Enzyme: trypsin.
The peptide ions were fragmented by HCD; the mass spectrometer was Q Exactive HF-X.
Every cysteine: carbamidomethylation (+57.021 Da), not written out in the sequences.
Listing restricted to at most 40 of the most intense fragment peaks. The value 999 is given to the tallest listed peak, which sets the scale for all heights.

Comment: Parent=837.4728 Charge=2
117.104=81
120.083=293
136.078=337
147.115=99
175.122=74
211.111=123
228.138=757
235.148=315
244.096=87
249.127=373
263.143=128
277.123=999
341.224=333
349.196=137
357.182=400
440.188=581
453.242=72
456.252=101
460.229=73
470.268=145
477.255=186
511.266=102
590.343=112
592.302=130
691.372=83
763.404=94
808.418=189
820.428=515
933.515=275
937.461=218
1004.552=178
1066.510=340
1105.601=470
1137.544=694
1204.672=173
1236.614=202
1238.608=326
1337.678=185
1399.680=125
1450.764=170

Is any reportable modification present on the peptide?
No modifications to list.

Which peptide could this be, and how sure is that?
{"LNELVTALGASESTIR": "very strong, 99%"}

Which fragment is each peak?
y1 = 175.122; b2-NH3 = 211.111; b2 = 228.138; b3 = 357.182; b4-NH3 = 453.242; int NELV = 456.252; b4 = 470.268; y7 = 763.404; y8 = 820.428; y9 = 933.515; y10 = 1004.552; y11 = 1105.601; y12 = 1204.672

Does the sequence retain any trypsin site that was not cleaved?
The peptide contains none.

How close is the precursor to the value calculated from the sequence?
The calculated m/z is 837.4571, so the error is +18.8 ppm.

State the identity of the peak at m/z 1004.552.
The annotation at m/z 1004.552 is y10, which stands for the last 10 residues (ALGASESTIR), charge 1+.

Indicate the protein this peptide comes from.
DeoR/GlpR transcriptional regulator (fruR, A0A1D2KVH2, Brochothrix thermosphacta), residues 22 to 37.